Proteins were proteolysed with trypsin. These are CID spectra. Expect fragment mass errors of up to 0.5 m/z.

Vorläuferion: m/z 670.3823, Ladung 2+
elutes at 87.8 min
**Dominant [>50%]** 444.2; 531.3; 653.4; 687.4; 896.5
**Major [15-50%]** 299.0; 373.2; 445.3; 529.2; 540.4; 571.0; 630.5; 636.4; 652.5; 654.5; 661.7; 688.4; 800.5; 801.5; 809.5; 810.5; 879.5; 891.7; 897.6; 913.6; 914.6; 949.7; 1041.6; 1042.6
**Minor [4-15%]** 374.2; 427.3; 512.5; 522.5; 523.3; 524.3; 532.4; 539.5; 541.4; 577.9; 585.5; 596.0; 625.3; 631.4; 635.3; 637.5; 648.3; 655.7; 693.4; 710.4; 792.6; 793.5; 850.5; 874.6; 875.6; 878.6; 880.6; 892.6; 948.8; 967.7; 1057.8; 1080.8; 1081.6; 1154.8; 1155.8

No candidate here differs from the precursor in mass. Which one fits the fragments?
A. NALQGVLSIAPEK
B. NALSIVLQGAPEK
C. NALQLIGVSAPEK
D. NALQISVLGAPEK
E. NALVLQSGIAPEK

C - NALQLIGVSAPEK.

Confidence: confident, 99%
Fragment assignments:
| m/z | ion |
|---|---|
| 444.2 | y4+ |
| 653.4 | b6+ |
| 687.4 | y7+ |
| 896.5 | b9+ |
| 531.3 | y5+ |
| 809.5 | b8+ |
| 661.7 | precursor-H2O++ |
| 800.5 | y8+ |
| 373.2 | y3+ |
| 1041.6 | y10+ |
| 540.4 | b5+ |
| 913.6 | y9+ |
| 688.4 | y7+ iso1 |
| 897.6 | b9+ iso1 |
| 445.3 | y4+ iso1 |
| 914.6 | y9+ iso1 |
| 1042.6 | y10+ iso1 |
| 630.5 | y6+ |
| 879.5 | b9-NH3+ |
| 801.5 | y8+ iso1 |
| 810.5 | b8+ iso1 |
| 654.5 | b6+ iso1 |
| 636.4 | b6-NH3+ |
| 523.3 | b5-NH3+ |
| 967.7 | b10+ |
| 577.9 | y11++ |
| 635.3 | b6-H2O+ |
| 532.4 | y5+ iso1 |
| 427.3 | b4+ |
| 710.4 | b7+ |
| 541.4 | b5+ iso1 |
| 693.4 | b7-NH3+ |
| 880.6 | b9-NH3+ iso1 |
| 878.6 | b9-H2O+ |
| 374.2 | y3+ iso1 |
| 637.5 | b6-NH3+ iso1 |
| 631.4 | y6+ iso1 |